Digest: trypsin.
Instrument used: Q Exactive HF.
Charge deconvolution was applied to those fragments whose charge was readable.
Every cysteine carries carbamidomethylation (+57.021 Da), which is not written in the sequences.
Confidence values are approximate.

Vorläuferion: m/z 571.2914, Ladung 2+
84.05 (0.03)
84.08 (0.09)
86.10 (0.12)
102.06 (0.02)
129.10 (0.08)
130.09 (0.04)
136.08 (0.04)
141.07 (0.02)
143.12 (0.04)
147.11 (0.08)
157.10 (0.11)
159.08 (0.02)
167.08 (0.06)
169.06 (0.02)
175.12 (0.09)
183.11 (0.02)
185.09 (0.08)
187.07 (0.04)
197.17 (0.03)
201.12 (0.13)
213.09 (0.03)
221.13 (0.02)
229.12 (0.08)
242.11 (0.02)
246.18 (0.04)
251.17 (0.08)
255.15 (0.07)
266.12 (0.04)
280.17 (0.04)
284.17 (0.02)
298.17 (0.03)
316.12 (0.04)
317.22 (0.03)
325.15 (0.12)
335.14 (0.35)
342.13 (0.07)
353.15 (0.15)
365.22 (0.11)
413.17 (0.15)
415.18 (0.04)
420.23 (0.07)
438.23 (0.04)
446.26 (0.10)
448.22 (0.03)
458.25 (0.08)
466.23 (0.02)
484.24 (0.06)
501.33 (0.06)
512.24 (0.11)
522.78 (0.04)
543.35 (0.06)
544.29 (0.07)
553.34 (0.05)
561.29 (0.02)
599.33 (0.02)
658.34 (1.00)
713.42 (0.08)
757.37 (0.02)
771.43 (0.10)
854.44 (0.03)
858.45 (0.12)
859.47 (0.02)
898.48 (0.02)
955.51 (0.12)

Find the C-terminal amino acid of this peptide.
Lysine, written K.

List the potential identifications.
EGPSLPDEAVK (prob. 0.99)

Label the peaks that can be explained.
658.34 → y6
413.17 → int. PDEA
353.15 → b4-H2O
201.12 → int. SL
955.51 → y9
86.10 → L/I immonium
858.45 → y8
157.10 → int. PS-CO
512.24 → int. PDEAV
771.43 → y7
446.26 → y4
84.08 → K-NH3 immonium
185.09 → int. PS
129.10 → y1-H2O
147.11 → y1
342.13 → int. PDE
167.08 → int. PS-H2O
484.24 → b5
246.18 → y2
187.07 → b2
266.12 → b3-H2O
415.18 → int. DEAV
280.17 → int. PSL-H2O
130.09 → y1-NH3
316.12 → int. DEA
84.05 → E-H2O immonium
317.22 → y3
298.17 → int. PSL
213.09 → int. PD
466.23 → b5-H2O
242.11 → int. GPS
561.29 → y5
169.06 → b2-H2O
183.11 → int. SL-H2O
159.08 → a2
102.06 → a1

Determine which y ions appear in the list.
y1, y2, y3, y4, y5, y6, y7, y8 and y9.

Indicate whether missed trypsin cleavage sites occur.
The peptide contains none.

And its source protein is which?
Probable endonuclease LCL3 (BJF96_g5256, A0AA45ALV3), residues 88 to 98 (shared; other genes: 1).